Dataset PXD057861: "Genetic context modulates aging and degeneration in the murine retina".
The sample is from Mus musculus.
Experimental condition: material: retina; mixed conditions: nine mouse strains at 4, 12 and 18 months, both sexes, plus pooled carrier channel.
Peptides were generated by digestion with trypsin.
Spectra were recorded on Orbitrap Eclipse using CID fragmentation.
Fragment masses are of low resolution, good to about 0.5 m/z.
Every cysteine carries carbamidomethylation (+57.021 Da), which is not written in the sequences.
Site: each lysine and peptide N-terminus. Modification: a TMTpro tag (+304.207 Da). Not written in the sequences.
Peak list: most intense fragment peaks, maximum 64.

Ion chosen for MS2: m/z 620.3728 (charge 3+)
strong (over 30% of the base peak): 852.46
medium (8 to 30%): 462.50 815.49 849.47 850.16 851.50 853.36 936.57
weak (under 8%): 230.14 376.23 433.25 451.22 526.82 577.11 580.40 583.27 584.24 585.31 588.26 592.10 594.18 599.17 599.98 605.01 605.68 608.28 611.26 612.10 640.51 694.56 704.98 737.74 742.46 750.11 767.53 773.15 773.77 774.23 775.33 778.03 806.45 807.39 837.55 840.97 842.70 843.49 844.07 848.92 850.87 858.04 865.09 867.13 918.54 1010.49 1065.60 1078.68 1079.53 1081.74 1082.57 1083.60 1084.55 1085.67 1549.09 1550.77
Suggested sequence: AKDELNEK
How sure: very likely, 90%
Monoisotopic mass: 1858.0982 Da
Mass error: -0.9 ppm
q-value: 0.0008
Taxon: Mus musculus
Fragment matches: 451.22: y1 | 462.50: b3²⁺ | 580.40: y2 | 583.27: b5²⁺ | 640.51: b6²⁺ | 694.56: y3 | 704.98: b7²⁺ | 742.46: y7²⁺ | 807.39: y4 | 936.57: y5